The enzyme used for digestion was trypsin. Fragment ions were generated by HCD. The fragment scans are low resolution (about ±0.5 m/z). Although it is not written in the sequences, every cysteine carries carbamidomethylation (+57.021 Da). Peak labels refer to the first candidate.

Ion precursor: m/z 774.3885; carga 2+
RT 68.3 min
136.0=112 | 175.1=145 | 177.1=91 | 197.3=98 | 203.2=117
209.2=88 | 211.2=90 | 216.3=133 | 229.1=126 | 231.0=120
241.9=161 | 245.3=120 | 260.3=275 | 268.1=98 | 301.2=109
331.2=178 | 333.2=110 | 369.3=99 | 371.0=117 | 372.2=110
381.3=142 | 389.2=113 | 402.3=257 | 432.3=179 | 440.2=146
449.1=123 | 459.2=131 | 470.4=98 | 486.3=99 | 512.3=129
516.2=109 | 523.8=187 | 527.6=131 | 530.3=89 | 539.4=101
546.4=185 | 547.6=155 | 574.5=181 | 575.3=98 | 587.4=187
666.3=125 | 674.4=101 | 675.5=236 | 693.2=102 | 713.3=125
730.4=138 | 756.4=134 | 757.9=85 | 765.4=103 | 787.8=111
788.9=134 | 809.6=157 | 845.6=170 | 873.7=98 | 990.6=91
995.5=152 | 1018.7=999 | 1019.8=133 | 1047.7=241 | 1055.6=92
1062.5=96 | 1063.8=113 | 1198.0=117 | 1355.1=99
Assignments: y3 +DAK 333.2, y4 +V 432.3, y10 1018.7, b2 +DS 203.2, b3 +G 260.3, b4 +A 331.2, b5 +A 402.3, b6 +Q 530.3, b6-18 512.3, a2 175.1, precursor-18^2 765.4, y10 iso1 1019.8
What it could be:
#1 DSGAAQPFGSVVVDAK | 0.90
PTMs: none | Chemical formula: C67H106N18O24 | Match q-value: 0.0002 | From protein: Uncharacterized protein (DR_1383, Q9RUK3) | Residues the ladder does not order: D1-S2, P7-V12, D14-K16